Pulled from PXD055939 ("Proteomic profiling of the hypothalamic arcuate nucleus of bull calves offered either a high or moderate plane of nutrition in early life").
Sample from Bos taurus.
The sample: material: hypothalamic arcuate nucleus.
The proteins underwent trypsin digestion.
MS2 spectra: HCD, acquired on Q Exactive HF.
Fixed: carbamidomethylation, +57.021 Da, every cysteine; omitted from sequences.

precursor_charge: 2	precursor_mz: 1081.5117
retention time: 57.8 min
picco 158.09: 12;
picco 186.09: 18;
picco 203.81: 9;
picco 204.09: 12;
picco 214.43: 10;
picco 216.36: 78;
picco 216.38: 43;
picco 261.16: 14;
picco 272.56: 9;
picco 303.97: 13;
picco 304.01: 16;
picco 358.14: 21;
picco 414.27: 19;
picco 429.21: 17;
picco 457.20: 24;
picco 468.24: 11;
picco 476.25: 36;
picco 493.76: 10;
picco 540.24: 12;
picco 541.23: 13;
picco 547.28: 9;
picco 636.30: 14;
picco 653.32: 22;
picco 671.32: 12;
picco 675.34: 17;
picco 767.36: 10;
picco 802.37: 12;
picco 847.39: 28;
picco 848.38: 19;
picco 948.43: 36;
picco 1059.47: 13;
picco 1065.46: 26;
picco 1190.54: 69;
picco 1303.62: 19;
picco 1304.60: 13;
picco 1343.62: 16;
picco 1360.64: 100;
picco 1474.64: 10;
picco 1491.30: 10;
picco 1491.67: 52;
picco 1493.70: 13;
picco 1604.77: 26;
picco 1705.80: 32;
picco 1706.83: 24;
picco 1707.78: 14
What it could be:
* NADGVTLMGINQTGDQASQNK, probability 99%
Modified residues: none
Elemental formula: C86H144N28O35S
Monoisotopic mass: 2161.0070 Da
Precursor error: +0.9 ppm
Explained intensity: 62%
Bond coverage: 14 of 20
Identified fragments: a2 at 158.09 | b2 at 186.09 | y2 at 261.16 | b4 at 358.14 | a5 at 429.21 | b5 at 457.20 | y4 at 476.25 | b6-H2O at 540.24 | b6-NH3 at 541.23 | y5 at 547.28 | b7-H2O at 653.32 | y6 at 675.34 | b8 at 802.37 | y8 at 847.39 | y9 at 948.43 | y10-NH3 at 1059.47 | y11 at 1190.54 | y12 at 1303.62 | y13-NH3 at 1343.62 | y13 at 1360.64 | y14-NH3 at 1474.64 | y14 at 1491.67 | y15 at 1604.77 | y16 at 1705.80